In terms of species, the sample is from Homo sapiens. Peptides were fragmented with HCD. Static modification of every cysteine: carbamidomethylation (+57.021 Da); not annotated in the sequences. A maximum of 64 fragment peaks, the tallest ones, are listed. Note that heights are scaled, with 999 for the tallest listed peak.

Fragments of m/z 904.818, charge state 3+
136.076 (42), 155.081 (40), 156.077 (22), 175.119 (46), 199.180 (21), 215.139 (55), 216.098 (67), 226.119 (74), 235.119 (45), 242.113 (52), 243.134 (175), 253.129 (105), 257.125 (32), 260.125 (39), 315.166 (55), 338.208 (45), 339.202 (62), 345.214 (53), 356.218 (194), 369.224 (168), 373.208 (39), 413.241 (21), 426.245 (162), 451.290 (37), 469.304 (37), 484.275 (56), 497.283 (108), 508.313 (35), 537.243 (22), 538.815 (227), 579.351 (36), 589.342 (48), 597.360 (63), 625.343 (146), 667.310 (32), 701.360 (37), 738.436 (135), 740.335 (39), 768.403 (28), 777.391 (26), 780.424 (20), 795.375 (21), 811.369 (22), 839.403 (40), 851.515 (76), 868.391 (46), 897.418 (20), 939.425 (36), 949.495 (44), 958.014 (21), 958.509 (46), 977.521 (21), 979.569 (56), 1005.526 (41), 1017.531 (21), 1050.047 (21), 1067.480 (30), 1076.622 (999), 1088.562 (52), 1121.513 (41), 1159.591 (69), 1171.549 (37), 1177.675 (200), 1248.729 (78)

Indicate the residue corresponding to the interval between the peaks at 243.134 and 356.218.
A residue mass of 113.084, that of leucine or isoleucine (L/I), matches the observed gap of 113.084.

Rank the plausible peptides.
ELLLGAGSGPGAGQQQATPGALLQAGPPR [confident]

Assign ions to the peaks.
155.081	internal-GP
175.119	y1
215.139	a2
216.098	internal-AGS
226.119	internal-PGA
242.113	internal-SGP
243.134	b2
257.125	internal-QQ
338.208	b3-H2O
339.202	internal-PGAL
356.218	b3
369.224	y3
426.245	y4
451.290	b4-H2O
469.304	b4
497.283	y5
508.313	b5-H2O
538.815	y11^2+
579.351	b6-H2O
589.342	y12^2+
597.360	b6
625.343	y6
738.436	y7
780.424	b9-H2O
851.515	y8
949.495	y20-NH3^2+
958.014	y20^2+
958.509	y20^2+ iso1
977.521	y21-H2O^2+
979.569	y10
1005.526	b12-H2O
1050.047	y23-NH3^2+
1076.622	y11
1177.675	y12